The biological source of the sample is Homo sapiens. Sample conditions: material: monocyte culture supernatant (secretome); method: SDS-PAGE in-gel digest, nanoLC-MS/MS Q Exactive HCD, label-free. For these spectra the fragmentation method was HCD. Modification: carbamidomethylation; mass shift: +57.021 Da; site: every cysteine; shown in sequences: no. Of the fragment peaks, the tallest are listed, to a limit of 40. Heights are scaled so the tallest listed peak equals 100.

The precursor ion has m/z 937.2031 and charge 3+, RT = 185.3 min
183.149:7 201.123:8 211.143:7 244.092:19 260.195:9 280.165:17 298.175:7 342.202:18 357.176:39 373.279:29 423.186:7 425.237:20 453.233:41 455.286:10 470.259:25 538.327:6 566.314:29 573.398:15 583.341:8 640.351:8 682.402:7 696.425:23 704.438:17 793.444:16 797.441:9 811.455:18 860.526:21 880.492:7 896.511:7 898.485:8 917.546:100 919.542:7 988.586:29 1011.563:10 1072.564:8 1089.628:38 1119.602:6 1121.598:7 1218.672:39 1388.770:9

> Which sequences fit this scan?
QDLLLLDVTPLSLGIETAGGVMTVLIK, confident, 99%

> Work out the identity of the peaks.
- 183.15: int. PL-CO
- 201.12: int. VT
- 211.14: int. PL
- 244.09: b_2
- 260.20: y_2
- 280.17: int. VTP-H2O
- 298.18: int. VTP
- 342.20: int. DLL
- 357.18: b_3
- 373.28: y_3
- 453.23: b_4-NH3
- 455.29: int. DLLL
- 470.26: b_4
- 566.31: b_5-NH3
- 573.40: y_5
- 583.34: b_5
- 696.43: b_6
- 704.44: y_6
- 793.44: b_7-H2O
- 811.46: b_7
- 860.53: y_8
- 917.55: y_9
- 988.59: y_10
- 1011.56: b_9
- 1089.63: y_11
- 1218.67: y_12
- 1388.77: y_14

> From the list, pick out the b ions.
b2, b3, b4, b5, b6, b7 and b9.